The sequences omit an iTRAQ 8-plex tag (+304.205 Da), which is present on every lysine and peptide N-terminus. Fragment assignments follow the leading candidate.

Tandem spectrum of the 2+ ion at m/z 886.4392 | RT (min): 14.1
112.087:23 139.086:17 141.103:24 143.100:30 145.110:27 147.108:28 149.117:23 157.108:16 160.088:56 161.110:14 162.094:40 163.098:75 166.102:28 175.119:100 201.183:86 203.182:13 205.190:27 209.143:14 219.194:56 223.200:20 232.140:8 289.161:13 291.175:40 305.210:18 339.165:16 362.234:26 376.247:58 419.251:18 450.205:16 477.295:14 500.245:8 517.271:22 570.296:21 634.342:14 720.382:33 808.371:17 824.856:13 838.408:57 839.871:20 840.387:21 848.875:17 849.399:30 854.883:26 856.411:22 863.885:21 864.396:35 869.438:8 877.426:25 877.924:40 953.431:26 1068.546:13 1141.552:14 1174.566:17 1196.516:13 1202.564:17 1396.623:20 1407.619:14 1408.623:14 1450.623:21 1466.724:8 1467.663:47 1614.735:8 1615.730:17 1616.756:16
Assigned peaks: R-NH3 immonium 112.087 | y1-H2O 157.108 | y1 175.119 | intact tag 305.210 | b1 376.247 | b2 477.295 | y5-NH3 500.245 | y5 517.271 | y8 838.408 | parent-H2O++ 877.426 | parent-NH3++ 877.924 | y9 953.431 | y11 1196.516 | y13 1396.623
Call: ATVQDDGTYPSGTR (near certain)
Molecular formula: C67[13C]7H118N21[15N]O28
Calculated monoisotopic mass: 1770.8691 Da

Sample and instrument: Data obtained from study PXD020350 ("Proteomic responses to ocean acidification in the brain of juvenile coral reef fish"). Organism of origin: Acanthochromis polyacanthus. The sample: material: whole brain; time: juvenile, 5 weeks old; extract: protein, tryptic peptides, SCX fractionated; mixed channels: control and elevated CO2 (short-term, long-term, inter-generational) for sensitive and tolerant parental phenotypes. Digestion of the proteins employed trypsin. Spectra were acquired on Q Exactive HF.